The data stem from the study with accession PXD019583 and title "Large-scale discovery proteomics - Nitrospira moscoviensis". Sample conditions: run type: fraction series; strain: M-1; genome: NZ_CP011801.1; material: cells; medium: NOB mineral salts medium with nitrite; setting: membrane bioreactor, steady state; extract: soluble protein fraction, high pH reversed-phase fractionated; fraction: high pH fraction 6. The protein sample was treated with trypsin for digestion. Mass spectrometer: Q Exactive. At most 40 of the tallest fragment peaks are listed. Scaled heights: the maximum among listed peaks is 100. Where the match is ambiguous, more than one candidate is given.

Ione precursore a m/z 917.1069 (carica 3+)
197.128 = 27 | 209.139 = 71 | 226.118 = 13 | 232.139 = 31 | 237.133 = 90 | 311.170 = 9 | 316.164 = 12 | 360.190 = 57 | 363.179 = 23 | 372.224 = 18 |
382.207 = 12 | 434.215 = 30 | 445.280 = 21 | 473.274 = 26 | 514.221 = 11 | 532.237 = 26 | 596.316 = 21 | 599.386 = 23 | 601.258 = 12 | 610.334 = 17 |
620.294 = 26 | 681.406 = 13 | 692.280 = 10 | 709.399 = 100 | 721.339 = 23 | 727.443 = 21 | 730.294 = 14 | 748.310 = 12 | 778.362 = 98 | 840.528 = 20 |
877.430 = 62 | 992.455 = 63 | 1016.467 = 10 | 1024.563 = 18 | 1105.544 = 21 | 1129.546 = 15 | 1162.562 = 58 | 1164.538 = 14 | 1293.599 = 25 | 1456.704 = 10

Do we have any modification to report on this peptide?
No reportable modification.

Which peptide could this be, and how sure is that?
HVPVYIPAFTDSEMGLDVGTWAMGR
Confidence: very high
Also possible: none in contention

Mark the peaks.
int. VP = 197.128, a2+ = 209.139, y2+ = 232.139, b2+ = 237.133, int. PAF = 316.164, int. PVY = 360.190, y3+ = 363.179, y4+ = 434.215, int. PVYI = 473.274, int. PAFTD = 532.237, b5+ = 596.316, y5+ = 620.294, a6+ = 681.406, b6+ = 709.399, y6+ = 721.339, y7+ = 778.362, y8+ = 877.430, y9+ = 992.455, b9+ = 1024.563, y10+ = 1105.544, y11+ = 1162.562, y12+ = 1293.599, b13+ = 1456.704

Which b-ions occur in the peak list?
b2, b5, b6, b9 and b13.

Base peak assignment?
m/z 709.399: b6+, the first 6 residues (HVPVYI), charge 1+.

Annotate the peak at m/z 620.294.
m/z 620.294 is labelled y5+, which refers to the last 5 residues (WAMGR), charge 1+.

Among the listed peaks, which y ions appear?
y2, y3, y4, y5, y6, y7, y8, y9, y10, y11 and y12.